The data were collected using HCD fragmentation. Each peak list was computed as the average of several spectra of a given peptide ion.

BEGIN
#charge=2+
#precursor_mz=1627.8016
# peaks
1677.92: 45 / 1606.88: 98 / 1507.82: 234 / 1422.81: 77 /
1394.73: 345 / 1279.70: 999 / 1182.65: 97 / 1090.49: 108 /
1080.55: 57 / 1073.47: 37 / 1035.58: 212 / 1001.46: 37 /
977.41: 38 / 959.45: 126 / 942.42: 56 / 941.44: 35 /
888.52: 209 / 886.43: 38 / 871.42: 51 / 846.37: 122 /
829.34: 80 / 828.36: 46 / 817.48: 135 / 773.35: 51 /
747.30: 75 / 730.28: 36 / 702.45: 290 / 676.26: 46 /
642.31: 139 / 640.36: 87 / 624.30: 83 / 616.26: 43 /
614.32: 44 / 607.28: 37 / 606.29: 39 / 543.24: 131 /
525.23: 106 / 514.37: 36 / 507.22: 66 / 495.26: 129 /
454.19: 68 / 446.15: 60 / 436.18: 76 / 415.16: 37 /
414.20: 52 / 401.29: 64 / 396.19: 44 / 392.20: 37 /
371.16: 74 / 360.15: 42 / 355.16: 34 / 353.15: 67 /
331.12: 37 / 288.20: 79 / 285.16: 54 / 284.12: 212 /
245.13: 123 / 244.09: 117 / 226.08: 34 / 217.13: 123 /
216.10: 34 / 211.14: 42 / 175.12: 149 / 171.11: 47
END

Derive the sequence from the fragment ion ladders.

The precursor m/z of 1627.8016 at charge 2+ translates to a neutral mass of 3253.589 Da.

Series: y; read from: C-terminus; start: water plus a proton (19.018):
y1 175.12: +156.10 = R
y2 288.20: +113.08 = L/I
y3 401.29: +113.09 = L/I
y4 514.37: +113.08 = L/I
y6 702.45: +188.08 = a gap, perhaps G + M, or S + T
y7 817.48: +115.03 = D
y8 888.52: +71.04 = A
y9 1035.58: +147.06 = F
y10 1182.65: +147.07 = F
y11 1279.70: +97.05 = P
y12 1394.73: +115.03 = D
y13 1507.82: +113.09 = L/I
y14 1606.88: +99.06 = V
y15 1677.92: +71.04 = A
Final y -> MH+: 1576.68 = an unassigned stretch

b series, N-terminal end first, starting from the mass of a proton (1.007):
b2 171.11: +170.10 = a gap, perhaps A + V, or G + L/I
b3 285.16: +114.05 = N
b4 414.20: +129.04 = E
b6 616.26: +202.06 = a gap, perhaps A + M, or C + V, or D + S
b7 747.30: +131.04 = M
b8 846.37: +99.07 = V
b9 959.45: +113.08 = L/I

Across the two ladders, b 959.45 to the complement of y 1677.92: 618.23 = an unassigned stretch

Putting the steps together: [gap 170.10]NE[gap 202.06]MVL[gap 618.23]AVLDPFFAD[gap 188.08]LLLR. This is not a full sequence. Read L as L or I.

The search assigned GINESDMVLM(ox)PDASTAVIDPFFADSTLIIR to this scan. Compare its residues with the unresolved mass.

The gap of 170.10 is GI, calculated 170.106.
The gap of 202.06 is SD, calculated 202.059.
The gap of 618.23 is M(ox)PDAST, calculated 618.232.
The gap of 188.08 is ST, calculated 188.080.
Its calculated mass is 3253.589 Da, and the precursor gives 3253.589.

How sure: 0.98
Marked peaks: {"y1 +R": 175.12, "y2 +I": 288.20, "y3 +I": 401.29, "y4 +L": 514.37, "y6 +ST": 702.45, "y7 +D": 817.48, "y8 +A": 888.52, "y9 +F": 1035.58, "y10 +F": 1182.65, "y11 +P": 1279.70, "y12 +D": 1394.73, "y13 +I": 1507.82, "y14 +V": 1606.88, "y15 +A": 1677.92, "b2 +GI": 171.11, "b3 +N": 285.16, "b4 +E": 414.20, "b6 +SD": 616.26, "b7 +M": 747.30, "b8 +V": 846.37, "b9 +L": 959.45, "b4-18": 396.19, "b7-17": 730.28, "b8-18": 828.36, "b8-17": 829.34, "b9-18": 941.44, "b9-17": 942.42, "internal NE-28": 216.10, "internal PF-28": 217.13, "internal NE-18": 226.08, "internal NE": 244.09, "internal PF": 245.13, "internal PDA": 284.12, "internal NES": 331.12, "internal DPF": 360.15, "internal PDAS": 371.16, "internal PFF": 392.20, "internal NESD": 446.15, "internal DPFF": 507.22, "internal PDASTA": 543.24}